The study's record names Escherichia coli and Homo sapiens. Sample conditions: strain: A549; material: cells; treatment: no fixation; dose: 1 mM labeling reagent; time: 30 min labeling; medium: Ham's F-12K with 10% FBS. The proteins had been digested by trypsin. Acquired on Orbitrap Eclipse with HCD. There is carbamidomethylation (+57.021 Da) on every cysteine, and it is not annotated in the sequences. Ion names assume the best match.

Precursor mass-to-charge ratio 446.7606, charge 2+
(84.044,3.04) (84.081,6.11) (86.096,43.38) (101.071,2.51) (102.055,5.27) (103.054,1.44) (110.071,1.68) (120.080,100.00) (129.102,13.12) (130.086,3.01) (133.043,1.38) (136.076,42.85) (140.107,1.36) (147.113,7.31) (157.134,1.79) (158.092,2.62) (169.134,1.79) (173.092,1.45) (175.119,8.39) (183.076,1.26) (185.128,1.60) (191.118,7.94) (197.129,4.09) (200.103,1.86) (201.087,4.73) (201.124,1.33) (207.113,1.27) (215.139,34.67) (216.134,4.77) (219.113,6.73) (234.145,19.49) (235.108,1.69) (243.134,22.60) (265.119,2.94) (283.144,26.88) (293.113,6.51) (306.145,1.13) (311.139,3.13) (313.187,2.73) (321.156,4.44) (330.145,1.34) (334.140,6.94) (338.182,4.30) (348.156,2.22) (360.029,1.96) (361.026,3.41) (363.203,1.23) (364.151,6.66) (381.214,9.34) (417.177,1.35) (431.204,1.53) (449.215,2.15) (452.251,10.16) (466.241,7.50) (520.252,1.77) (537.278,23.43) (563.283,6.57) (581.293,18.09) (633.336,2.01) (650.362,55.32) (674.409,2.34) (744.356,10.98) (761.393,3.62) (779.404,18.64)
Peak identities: {"y1 +K": 147.113, "y5": 674.409, "b2 +AF": 219.113, "b3 +E": 348.156, "y1-H2O": 129.102, "y1-NH3": 130.086, "b3-H2O": 330.145, "a2": 191.118, "Imm-E-H2O": 84.044, "Imm-K-NH3": 84.081, "Imm-L/I": 86.096, "Imm-E": 102.055, "Imm-F": 120.080}
Candidate: AFEK[Propionyl]TLK
Certainty: doubtful
Other possibilities: none
Observed mass: 891.507 Da